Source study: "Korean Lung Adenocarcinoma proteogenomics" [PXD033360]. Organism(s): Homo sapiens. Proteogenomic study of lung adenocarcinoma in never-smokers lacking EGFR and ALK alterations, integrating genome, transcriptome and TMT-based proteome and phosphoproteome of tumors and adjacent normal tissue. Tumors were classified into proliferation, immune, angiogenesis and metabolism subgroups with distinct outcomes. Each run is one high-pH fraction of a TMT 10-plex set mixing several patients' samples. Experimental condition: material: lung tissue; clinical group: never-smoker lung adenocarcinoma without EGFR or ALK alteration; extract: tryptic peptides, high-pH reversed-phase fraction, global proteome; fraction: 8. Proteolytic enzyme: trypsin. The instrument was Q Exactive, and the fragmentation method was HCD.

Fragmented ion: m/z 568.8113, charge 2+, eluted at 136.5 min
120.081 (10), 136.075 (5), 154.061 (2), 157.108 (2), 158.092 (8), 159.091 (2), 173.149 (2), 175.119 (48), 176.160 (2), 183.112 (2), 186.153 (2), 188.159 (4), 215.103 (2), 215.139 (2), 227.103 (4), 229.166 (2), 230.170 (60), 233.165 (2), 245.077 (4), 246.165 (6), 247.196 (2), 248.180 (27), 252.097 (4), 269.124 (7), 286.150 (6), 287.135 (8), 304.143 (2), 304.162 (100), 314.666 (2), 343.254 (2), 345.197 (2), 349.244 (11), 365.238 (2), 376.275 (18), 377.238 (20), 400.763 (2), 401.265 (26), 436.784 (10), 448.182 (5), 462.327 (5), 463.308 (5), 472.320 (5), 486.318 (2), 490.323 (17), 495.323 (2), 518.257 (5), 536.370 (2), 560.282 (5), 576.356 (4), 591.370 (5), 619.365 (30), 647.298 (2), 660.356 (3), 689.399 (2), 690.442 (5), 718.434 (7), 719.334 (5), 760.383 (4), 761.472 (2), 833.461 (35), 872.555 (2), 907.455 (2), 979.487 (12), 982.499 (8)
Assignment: [+229.1629]-FLEVDER (prob. 99%)
PTMs: a TMT 6/10/11-plex tag on the N-terminus
Chemical formula: C48[13C]4H82N11[15N]O16
Theoretical neutral mass: 1135.6076 Da
Share of listed intensity explained: 65%
Bonds covered: 6 of 6
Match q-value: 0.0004
Protein match: Geranylgeranyl transferase type-2 subunit alpha (RABGGTA, Q92696)
Protein positions: 135-141
Organism: Homo sapiens
Measured neutral mass: 1135.608 Da
Residues the ladder does not order: none
Explained peaks:
  120.08 Imm-F
  157.11 y1-H2O
  158.09 y1-NH3
  175.12 y1
  215.10 internal VD
  230.17 tag ion
  245.08 internal DE
  286.15 y2-H2O
  287.14 y2-NH3
  304.16 y2
  349.24 a1
  377.24 b1
  462.33 a2
  490.32 b2
  518.26 y4
  591.37 a3
  619.37 b3
  647.30 y5
  690.44 a4
  718.43 b4
  760.38 y6
  833.46 b5